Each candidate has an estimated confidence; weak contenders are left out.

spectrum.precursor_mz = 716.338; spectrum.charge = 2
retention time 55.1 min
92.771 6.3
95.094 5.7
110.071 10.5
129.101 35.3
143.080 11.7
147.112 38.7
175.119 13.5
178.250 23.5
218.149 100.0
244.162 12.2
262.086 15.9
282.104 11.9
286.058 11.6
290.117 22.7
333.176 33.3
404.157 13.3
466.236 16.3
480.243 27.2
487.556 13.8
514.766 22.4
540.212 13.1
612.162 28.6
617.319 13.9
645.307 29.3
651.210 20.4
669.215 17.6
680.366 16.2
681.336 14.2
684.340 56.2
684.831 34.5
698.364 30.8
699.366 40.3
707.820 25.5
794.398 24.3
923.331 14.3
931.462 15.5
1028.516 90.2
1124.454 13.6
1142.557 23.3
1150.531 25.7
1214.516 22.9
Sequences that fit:
#1 AAM[Oxidation]NPHNTVFDAK | 0.99
Mods: oxidation on M3 | Matched intensity: 67% | Bond coverage: 10 of 12 | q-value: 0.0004 | Observed mass: 1430.661 Da | Specificity: one end was not made by the enzyme
Ions assigned: y2+ at 218.149, y9+ at 1028.516, precursor-CH4SO++ at 684.340, y1+ at 147.112, y1-H2O+ at 129.101, y3+ at 333.176, y11++ at 645.307, y4+ at 480.243, b11-CH4SO+ at 1150.531, precursor-NH3++ at 707.820, y7+ at 794.398, y10+ at 1142.557, b11+ at 1214.516, b3+ at 290.117, y9++ at 514.766, y8++ at 466.236, y6+ at 680.366, int M[Oxidation]N at 262.086, y8+ at 931.462, b4+ at 404.157, b2+ at 143.080, immonium H at 110.071

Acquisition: Experimental condition: organism: Saccharomyces cerevisiae. The protease used was trypsin. Fragmentation by HCD.